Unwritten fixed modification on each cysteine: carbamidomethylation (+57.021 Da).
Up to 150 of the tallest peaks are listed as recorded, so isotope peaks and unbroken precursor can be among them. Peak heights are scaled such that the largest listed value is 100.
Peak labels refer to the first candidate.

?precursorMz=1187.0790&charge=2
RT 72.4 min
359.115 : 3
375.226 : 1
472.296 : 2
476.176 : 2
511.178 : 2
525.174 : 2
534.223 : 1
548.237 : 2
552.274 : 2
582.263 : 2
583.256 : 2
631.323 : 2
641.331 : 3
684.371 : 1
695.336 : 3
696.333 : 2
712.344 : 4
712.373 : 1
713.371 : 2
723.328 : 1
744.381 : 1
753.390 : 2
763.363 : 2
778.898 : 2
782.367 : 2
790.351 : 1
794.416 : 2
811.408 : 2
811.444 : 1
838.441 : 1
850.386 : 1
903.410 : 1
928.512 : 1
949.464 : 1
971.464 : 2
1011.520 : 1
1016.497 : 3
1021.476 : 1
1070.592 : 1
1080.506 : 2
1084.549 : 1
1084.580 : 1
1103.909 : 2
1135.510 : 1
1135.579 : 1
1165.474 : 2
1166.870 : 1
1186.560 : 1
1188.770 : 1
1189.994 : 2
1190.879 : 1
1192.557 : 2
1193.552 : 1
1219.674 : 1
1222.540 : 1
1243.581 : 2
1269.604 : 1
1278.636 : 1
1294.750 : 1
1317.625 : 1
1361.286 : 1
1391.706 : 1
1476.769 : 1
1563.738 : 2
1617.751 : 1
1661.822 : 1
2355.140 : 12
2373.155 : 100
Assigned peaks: 631.323 [y6], 1391.706 [y13], 1661.822 [y16], 1016.497 [y20++], 641.331 [b7], 712.373 [b8], 811.444 [b9], 695.336 [b8-NH3], 794.416 [b9-NH3], 1278.636 [b14-H2O], 684.371 [a8]
Best match: GGNIGELAVNGTVNDLSMCGAVPK
Estimated probability: 0.60
Measured neutral mass: 2372.143 Da

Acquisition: Species of origin: Flavobacterium johnsoniae. Sample conditions: medium: CYE medium. Protease: trypsin. MS/MS acquired on timsTOF Pro.